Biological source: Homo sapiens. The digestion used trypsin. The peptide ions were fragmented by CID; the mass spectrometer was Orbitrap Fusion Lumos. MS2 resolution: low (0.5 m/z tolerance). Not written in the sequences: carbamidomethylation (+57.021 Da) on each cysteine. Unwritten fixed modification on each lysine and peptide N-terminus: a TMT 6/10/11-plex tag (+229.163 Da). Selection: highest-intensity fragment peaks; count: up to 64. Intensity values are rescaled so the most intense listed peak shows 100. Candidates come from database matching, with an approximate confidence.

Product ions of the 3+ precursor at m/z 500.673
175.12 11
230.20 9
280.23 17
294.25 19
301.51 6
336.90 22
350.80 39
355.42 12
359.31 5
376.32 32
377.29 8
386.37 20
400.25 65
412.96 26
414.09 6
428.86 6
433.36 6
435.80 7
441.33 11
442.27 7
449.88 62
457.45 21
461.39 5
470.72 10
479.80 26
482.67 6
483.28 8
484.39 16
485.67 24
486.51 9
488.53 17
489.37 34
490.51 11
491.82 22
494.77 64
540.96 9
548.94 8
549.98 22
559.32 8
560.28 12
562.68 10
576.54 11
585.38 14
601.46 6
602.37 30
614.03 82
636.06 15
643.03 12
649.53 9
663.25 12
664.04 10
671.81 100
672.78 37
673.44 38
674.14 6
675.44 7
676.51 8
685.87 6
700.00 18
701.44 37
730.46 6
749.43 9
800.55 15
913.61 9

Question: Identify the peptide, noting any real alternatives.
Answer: KIVVVTAGVR
Reliability: 99%
Other candidates: -

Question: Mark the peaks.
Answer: 175.12 y1 | 602.37 y6 | 701.44 y7 | 800.55 y8 | 913.61 y9 | 457.45 y9++ | 294.25 b1++ | 350.80 b2++ | 400.25 b3++ | 449.88 b4++ | 549.98 b6++ | 614.03 b8++ | 540.96 b6-H2O++ | 576.54 b7-H2O++ | 559.32 a1 | 585.38 b7++ or y6-NH3 | 494.77 parent-H2O+++